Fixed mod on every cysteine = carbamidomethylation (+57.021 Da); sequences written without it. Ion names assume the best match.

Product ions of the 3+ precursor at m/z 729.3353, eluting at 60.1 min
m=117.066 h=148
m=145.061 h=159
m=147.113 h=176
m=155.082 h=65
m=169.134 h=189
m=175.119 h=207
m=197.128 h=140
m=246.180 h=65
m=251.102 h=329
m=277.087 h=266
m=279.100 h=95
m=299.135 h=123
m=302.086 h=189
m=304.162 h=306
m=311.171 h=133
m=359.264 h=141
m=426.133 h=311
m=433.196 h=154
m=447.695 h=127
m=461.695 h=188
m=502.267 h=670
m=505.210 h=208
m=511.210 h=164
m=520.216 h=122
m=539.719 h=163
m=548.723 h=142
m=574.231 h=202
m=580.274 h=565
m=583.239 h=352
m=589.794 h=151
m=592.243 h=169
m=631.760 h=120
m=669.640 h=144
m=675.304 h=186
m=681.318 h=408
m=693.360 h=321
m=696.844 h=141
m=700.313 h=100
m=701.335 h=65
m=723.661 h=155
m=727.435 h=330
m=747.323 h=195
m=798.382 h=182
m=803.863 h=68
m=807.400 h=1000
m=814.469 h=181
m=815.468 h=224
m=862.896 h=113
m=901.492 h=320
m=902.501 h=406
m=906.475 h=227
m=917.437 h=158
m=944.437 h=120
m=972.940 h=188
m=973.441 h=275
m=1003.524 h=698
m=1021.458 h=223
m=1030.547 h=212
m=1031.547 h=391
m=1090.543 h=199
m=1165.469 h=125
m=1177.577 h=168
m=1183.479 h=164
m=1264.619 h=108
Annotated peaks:
175.119,y1
304.162,y2
433.196,y3
580.274,y4
693.360,y5
807.400,y6
906.475,y7
1003.524,y8
502.267,y8++
1090.543,y9
1177.577,y10
1264.619,y11
701.335,y12++
798.382,y14++
862.896,y15++
944.437,y16++
972.940,y17++
1021.458,y18++
681.318,y18+++
145.061,b2
299.135,b4
461.695,b9++
505.210,b10++
548.723,b11++
1183.479,b12
592.243,b12++
747.323,b15++
803.863,b16++
539.719,b11-H2O++
1165.469,b12-H2O
583.239,b12-H2O++
631.760,b13-H2O++
117.066,a2
723.661,precursor-NH3+++
155.082,int(GP)
169.134,int(PV-CO)
197.128,int(PV)
311.171,int(PVN)
973.441,y17++ isotope
Top candidate: SGPGYEHGHSSSPVNLFEER
Probability: 0.99
Chemical formula: C94H136N28O33; Calculated monoisotopic mass: 2184.9825 Da; Precursor mass error: +0.7 ppm; Backbone bonds with an ion: 17 of 19; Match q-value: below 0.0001; Stretches of unproven order: S1-G2, H7-G8

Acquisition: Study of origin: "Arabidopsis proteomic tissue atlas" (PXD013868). Organism: Arabidopsis thaliana. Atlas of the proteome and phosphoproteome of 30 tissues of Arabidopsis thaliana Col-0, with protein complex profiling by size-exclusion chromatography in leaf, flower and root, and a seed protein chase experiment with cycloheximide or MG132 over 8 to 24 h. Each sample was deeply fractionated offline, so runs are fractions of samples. Sample details: strain: Columbia-0; genotype: wild type. Digestion of the proteins employed trypsin. The fragmentation method was HCD, and the measurements were made on Q Exactive HF.